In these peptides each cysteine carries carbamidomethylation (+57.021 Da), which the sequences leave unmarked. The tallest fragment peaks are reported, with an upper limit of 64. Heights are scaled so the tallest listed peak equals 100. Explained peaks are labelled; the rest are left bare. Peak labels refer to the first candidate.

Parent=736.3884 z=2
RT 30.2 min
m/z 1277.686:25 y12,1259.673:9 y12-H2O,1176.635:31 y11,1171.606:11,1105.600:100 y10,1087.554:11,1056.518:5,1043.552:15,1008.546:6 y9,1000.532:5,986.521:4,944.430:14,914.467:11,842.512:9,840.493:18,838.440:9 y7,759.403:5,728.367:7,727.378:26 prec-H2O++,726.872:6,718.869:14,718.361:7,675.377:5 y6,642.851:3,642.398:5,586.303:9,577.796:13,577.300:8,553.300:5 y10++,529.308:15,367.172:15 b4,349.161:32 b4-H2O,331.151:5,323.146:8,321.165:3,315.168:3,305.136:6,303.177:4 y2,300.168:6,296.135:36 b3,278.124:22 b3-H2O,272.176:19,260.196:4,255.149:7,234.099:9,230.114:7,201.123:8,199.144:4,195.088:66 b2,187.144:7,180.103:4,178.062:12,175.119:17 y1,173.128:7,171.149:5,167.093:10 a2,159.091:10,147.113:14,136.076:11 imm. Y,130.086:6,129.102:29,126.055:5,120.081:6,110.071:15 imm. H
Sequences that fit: {"GHTAPGLYSTLAQR": "99%"}
Mods: none
Backbone bonds with an ion: 8 of 13
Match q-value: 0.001
Measured neutral mass: 1470.762 Da
Order not shown by the fragments: G1-H2, G6-L7, S9-A12
Likely co-fragmented peptide: WLQGSQELPREK, charge 2, m/z 735.89; its peaks: 147.11 -> y1, 529.31 -> y4, 642.40 -> y5, 986.52 -> y8, 1043.55 -> y9, 1171.61 -> y10

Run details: The enzyme used for digestion was trypsin.